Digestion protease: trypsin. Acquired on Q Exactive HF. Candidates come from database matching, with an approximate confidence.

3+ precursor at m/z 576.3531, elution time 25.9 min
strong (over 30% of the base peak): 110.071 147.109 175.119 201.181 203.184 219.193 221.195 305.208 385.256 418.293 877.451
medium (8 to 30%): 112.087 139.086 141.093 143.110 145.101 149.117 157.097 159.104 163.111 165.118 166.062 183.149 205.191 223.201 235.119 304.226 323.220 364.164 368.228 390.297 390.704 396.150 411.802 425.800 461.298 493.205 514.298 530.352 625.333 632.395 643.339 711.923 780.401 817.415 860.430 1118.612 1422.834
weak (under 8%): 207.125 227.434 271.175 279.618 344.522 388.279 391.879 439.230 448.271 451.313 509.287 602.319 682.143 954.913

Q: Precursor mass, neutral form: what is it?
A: M = (m/z − 1.00728) × 3 = 1726.037 Da.

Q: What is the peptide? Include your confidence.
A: (+304.21)-LK(+304.21)PHEEPLR
Estimated confidence: very strong

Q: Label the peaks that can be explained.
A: 110.071 immonium H; 112.087 immonium R-NH3; 175.119 y1; 207.125 internal-PH-CO; 235.119 internal-PH; 271.175 y2-NH3; 364.164 internal-PHE; 368.228 y3-NH3; 385.256 y3; 390.297 a1; 390.704 y6^2; 396.150 internal-HEE; 418.293 b1; 425.800 b2^2; 439.230 y7^2; 493.205 internal-PHEE; 514.298 y4; 625.333 y5-H2O; 643.339 y5; 780.401 y6; 860.430 y7-NH3; 877.451 y7; 1422.834 b7-NH3

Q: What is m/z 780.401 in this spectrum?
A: The peak at m/z 780.401 is assigned to y6, which represents the last 6 residues (HEEPLR), charge 1+.

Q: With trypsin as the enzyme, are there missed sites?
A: No site was missed.